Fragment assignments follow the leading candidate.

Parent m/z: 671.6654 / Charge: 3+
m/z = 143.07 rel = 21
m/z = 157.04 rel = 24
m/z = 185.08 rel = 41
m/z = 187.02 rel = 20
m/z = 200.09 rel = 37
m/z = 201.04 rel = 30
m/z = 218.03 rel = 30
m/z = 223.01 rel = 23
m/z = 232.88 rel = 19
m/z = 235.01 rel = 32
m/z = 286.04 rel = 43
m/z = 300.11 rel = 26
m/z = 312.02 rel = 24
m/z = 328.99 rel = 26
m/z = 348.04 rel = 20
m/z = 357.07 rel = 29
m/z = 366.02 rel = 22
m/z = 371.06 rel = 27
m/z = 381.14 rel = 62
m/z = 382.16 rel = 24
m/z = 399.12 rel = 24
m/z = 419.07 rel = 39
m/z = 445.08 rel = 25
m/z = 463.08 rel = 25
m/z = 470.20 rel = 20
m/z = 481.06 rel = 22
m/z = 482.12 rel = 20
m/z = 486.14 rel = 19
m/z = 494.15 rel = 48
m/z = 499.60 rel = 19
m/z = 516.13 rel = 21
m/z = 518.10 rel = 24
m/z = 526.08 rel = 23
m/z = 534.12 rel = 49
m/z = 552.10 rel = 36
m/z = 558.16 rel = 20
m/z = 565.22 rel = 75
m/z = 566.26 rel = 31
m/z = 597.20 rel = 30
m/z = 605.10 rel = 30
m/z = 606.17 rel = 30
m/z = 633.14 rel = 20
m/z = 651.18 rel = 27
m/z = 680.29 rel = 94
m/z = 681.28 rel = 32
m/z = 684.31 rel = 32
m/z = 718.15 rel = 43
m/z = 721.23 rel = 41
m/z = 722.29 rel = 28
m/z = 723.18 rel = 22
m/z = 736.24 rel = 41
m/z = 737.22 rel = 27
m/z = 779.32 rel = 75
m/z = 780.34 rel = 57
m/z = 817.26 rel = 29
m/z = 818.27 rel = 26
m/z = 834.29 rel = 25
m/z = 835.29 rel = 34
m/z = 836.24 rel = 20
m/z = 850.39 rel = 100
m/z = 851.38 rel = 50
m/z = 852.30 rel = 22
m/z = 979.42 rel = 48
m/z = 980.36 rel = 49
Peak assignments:
157.04 a2
185.08 b2
200.09 y2-H2O
218.03 y2
381.14 y3
494.15 y4
565.22 y5
566.26 y5 13C
680.29 y6
681.28 y6 13C
736.24 b7
779.32 y7
817.26 b8-H2O or b16^2
835.29 b8
836.24 b8 13C
850.39 y8
851.38 y8 13C
979.42 y9
Ranking:
1. LASN[+0.9840]YDAVAQEAVDAIYAK [0.90]
Mods: deamidation on N4; Chemical formula: C89H137N21O32; Intensity explained: 40%; Backbone bonds with an ion: 11 of 18; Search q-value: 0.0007; Organism: Trichodesmium erythraeum; Neutral mass: 2011.974 Da

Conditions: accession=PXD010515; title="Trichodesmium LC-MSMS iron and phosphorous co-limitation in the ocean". The sample was prepared from Trichodesmium erythraeum IMS101. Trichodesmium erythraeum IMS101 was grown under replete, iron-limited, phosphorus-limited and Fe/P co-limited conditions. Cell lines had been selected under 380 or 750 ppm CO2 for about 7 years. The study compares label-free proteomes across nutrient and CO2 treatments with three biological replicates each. The sample: strain: IMS101. Protein digestion was performed with trypsin. MS used: Orbitrap Fusion. The fragment scans are low resolution (about ±0.5 m/z).